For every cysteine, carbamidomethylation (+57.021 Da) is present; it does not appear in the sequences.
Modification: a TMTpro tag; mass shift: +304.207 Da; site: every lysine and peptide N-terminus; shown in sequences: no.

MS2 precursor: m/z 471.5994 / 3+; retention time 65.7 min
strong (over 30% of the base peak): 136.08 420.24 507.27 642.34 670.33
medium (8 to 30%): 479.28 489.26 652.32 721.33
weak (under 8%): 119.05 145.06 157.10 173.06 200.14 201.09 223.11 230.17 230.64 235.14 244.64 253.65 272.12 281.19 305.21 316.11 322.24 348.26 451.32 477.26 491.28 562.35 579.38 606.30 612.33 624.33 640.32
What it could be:
- DADDLQK	good
Formula: C48[13C]14H103N11[15N]4O21; Monoisotopic mass: 1411.7804 Da; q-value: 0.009; Protein's organism: Homo sapiens; Precursor neutral mass: 1411.776 Da; Order not shown by the fragments: none
Peak identities: 305.21 = cleaved tag, 420.24 = b1, 451.32 = y1, 491.28 = b2, 562.35 = y2-NH3, 579.38 = y2, 606.30 = b3, 721.33 = b4

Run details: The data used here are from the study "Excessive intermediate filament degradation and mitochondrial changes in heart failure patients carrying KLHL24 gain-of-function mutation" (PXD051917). Sample origin: Homo sapiens. Digestion was done with trypsin. MS2 spectra: HCD, acquired on Orbitrap Exploris 480.